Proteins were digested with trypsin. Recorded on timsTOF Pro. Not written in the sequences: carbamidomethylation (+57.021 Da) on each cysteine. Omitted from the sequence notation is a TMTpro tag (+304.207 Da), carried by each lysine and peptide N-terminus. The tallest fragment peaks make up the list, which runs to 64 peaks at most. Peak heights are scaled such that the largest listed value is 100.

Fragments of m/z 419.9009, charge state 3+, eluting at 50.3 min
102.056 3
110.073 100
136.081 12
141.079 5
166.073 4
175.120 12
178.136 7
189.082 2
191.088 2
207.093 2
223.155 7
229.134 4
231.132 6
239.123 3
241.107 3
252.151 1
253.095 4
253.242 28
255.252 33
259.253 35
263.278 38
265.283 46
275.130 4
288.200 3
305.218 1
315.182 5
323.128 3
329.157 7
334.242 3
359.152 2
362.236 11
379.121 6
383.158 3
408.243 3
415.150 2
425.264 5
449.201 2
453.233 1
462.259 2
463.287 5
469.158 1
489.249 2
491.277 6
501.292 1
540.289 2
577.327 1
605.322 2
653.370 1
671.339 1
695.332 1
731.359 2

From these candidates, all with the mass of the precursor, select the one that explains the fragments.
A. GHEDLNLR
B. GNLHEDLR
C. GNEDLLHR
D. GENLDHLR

Final answer: D, GENLDHLR. Matching the b and y ions to the spectrum gives 3 for A, 3 for B, 5 for C and 8 for D.

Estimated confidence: 99%
Identified fragments: 110.073 = Imm-H, 175.120 = y1, 362.236 = b1, 491.277 = b2, 463.287 = a2, 425.264 = y3, 334.242 = a1, 102.056 = Imm-E, 408.243 = y3-NH3, 288.200 = y2, 540.289 = y4, 605.322 = b3, 577.327 = a3, 653.370 = y5